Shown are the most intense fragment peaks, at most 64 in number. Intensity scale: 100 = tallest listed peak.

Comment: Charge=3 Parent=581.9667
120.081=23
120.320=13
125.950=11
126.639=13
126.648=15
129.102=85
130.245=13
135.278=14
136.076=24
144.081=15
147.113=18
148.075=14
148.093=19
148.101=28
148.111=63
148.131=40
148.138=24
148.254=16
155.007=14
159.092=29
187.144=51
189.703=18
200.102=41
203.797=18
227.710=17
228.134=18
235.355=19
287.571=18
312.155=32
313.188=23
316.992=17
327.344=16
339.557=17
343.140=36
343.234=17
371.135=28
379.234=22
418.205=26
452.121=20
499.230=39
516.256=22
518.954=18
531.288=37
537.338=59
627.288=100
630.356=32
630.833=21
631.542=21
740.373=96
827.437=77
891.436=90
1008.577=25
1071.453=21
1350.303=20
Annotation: 120.081 Imm-F; 228.134 int LGG; 418.205 y3; 499.230 b4; 531.288 y4; 627.288 b5; 630.356 y5; 740.373 b6; 827.437 y8-64; 891.436 y8
Match: HFDVQLLGGM(ox)VLNER [secure, 99%]
Mods: oxidation on M10
Theoretical neutral mass: 1742.8774 Da
Mass error: +0.5 ppm
Protein's organism: Escherichia coli
Order not fixed by the main ion series: H1-V4, G8-M10, N13-R15

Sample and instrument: Material from Escherichia coli was analysed. Recorded for this sample: run type: fraction series; strain: K12; material: cells; treatment: photo-leucine labelling and in-cell UV crosslinking; dose: 0.75 mM photo-leucine; time: 22 h growth; medium: M9 minimal medium with 0.2% glucose; extract: membrane fraction, crosslinked peptides enriched by SCX and SEC; fraction: SCX20_SEC10. Cleavage enzyme: trypsin. Instrument | Orbitrap Fusion Lumos.